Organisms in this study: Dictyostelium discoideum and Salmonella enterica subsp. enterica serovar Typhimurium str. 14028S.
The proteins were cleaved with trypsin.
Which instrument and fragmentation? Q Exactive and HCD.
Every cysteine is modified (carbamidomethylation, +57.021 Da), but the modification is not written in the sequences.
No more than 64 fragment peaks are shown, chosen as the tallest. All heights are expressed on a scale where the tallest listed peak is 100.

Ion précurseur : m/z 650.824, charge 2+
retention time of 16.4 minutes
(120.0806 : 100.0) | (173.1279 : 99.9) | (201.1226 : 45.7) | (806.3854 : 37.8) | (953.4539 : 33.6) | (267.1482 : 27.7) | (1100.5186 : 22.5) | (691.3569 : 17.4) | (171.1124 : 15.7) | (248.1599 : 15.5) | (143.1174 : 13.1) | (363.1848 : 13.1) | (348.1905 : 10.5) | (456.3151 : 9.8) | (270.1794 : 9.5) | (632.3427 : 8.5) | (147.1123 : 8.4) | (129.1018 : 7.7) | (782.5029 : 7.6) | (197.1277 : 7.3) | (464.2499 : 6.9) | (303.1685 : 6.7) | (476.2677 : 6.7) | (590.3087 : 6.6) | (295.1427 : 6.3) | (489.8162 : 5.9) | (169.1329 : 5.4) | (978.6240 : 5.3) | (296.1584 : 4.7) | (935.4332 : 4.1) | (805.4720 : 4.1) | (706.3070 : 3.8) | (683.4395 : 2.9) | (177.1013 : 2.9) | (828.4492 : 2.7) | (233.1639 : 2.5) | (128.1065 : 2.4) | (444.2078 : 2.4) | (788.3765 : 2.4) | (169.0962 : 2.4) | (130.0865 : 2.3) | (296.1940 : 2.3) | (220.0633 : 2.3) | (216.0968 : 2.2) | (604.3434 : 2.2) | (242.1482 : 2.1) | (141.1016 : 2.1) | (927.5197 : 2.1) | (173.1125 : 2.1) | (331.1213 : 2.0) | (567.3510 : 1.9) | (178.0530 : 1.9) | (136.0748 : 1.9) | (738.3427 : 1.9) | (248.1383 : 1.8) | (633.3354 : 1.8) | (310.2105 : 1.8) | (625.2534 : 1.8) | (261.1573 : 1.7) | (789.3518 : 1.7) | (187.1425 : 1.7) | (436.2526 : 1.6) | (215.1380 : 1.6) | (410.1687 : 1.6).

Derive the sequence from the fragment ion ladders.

The 2+ precursor at m/z 650.824 corresponds to a neutral mass of 1299.633 Da.

The y series goes from the C-terminus, and its starting value is water plus a proton (19.018):
y1 147.1123: +128.0945 = K
y2 248.1599: +101.0476 = T
y3 363.1848: +115.0249 = D
y4 476.2677: +113.0829 = L/I
y5 590.3087: +114.0410 = N
y6 691.3569: +101.0482 = T
y7 806.3854: +115.0285 = D
y8 953.4539: +147.0685 = F
y9 1100.5186: +147.0647 = F
MH+ minus the last y ion: 200.12 = perhaps L/I + S, or T + V (order unknown)

b series, read from the N-terminus, starting from a proton (1.007):
b2 201.1226: +200.1153 = perhaps L/I + S, or T + V (order unknown)
b3 348.1905: +147.0679 = F

Combined: <200.1153>FFDTNLDTK. These steps give only the mass of each gap. Mass does not tell L from I, so L stands for either.

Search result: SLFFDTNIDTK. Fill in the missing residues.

Gap 200.1153 -> SL (200.116)
Whole peptide: calculated 1299.635 Da, measured 1299.633.

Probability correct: 99%
Annotated peaks: 120.0806 is imm(F); 129.1018 is y1-H2O; 130.0865 is y1-NH3; 147.1123 is y1; 173.1279 is a2; 201.1226 is b2; 216.0968 is internal TN; 233.1639 is internal LF-CO; 248.1599 is y2; 261.1573 is internal LF; 267.1482 is internal FF-CO; 295.1427 is internal FF; 331.1213 is internal DTN; 348.1905 is b3; 363.1848 is y3; 410.1687 is internal FFD; 444.2078 is internal DTNI; 476.2677 is y4; 590.3087 is y5; 691.3569 is y6; 788.3765 is y7-H2O; 789.3518 is y7-NH3; 806.3854 is y7; 935.4332 is y8-H2O; 953.4539 is y8; 1100.5186 is y9